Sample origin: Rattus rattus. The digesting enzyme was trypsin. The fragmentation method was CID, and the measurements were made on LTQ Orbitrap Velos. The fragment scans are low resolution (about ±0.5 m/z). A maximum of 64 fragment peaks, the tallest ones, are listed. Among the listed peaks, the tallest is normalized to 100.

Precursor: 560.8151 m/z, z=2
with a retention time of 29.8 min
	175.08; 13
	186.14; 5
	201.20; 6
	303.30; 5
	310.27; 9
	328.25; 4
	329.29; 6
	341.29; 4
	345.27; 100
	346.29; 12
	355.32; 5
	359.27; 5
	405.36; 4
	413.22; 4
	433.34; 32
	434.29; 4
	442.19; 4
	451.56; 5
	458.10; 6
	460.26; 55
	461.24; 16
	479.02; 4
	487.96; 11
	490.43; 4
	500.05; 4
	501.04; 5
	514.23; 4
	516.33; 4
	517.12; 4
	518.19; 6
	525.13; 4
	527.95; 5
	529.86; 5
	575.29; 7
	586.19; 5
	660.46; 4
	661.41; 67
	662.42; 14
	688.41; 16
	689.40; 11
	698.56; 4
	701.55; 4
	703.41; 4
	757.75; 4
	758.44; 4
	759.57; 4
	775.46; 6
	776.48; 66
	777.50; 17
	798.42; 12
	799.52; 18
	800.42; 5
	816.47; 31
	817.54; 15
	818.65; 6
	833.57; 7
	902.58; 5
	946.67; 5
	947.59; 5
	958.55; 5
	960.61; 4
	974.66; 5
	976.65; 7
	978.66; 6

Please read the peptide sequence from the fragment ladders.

The precursor ion at m/z 560.8151 carries charge 2+, so its neutral mass is 1119.616 Da.

In the y series, reading runs from the C-terminus and begins at water plus a proton (19.018):
y1 175.08: +156.06 = R
y3 345.27: +170.19 = perhaps A + V, or G + L/I (order unknown)
y4 460.26: +114.99 = D
y5 575.29: +115.03 = D
y6 688.41: +113.12 = L/I
The last y ion falls 432.21 short of MH+, which corresponds to Q with the terminal +304.21

b ladder from the N-terminus, baseline proton = 1.007:
b1 433.34: +432.33 = Q with the terminal +304.21
b3 661.41: +228.07 = perhaps D + L/I, or E + V, or M + P, or N + N (order unknown)
b4 776.48: +115.07 = D
b5 833.57: +57.09 = G
b6 946.67: +113.10 = L/I
The whole peptide (MH+ - H2O) lies 155.94 above the last b ion, matching R

The matched peptide is [iTRAQ8plex]-QLDDGLR, calculated mass 1119.619 Da. The masses do not tell L from I, so that choice is not read from the ladders.

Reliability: 98%
Peaks accounted for: y1 (175.08), y3 (345.27), y4 (460.26), y5 (575.29), y6 (688.41), b1 (433.34), b3 (661.41), b4 (776.48), b5 (833.57), b6 (946.67), y3-NH3 (328.25), y4-H2O (442.19), b4-H2O (758.44), b5-NH3 (816.47), a1 (405.36), b1 13C (434.29), y4 13C (461.24), b3 13C (662.42), b4 13C (777.50), b5-NH3 13C (817.54)